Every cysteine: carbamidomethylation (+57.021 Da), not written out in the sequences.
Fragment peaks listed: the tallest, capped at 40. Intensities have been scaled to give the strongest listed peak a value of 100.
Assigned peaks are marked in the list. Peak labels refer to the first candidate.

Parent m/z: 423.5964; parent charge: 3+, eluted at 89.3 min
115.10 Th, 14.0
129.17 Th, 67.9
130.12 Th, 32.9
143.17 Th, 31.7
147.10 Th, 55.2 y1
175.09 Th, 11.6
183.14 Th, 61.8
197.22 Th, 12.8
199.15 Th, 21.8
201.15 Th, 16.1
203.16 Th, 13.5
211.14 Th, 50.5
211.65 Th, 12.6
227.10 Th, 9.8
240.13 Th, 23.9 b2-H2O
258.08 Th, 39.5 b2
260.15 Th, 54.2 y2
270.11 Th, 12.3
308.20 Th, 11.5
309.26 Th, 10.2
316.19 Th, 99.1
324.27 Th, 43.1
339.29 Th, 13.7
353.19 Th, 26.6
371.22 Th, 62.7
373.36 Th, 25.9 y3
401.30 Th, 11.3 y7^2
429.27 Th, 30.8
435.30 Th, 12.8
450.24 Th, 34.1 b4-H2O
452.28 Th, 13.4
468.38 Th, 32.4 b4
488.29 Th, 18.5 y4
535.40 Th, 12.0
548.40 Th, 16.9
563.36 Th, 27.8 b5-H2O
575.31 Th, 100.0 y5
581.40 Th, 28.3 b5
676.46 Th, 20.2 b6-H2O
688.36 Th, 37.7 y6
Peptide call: EKPILISDLLK (confidence 99%)
Mods: none
Monoisotopic mass: 1267.7751 Da
Precursor error: -6.1 ppm
Share of listed intensity explained: 41%
Protein: Glycerol-3-phosphate dehydrogenase [NAD(+)] (AB1Y20_003478, A0AB34JF36)
Precursor neutral mass: 1267.767 Da
Stretches of unproven order: E1-K2, P3-I4

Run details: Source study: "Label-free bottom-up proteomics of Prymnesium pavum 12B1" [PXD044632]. Taxon: Prymnesium parvum. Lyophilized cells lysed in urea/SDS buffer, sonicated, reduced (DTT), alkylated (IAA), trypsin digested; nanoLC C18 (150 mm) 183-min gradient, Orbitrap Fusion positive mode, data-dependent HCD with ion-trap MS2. Experimental condition: strain: 12B1; material: lyophilized cell pellet; extract: tryptic peptides (urea/SDS lysate). Proteins were cut into peptides with trypsin. Acquired on Orbitrap Fusion with HCD. Low-resolution MS/MS; allow 0.5 m/z on fragment masses.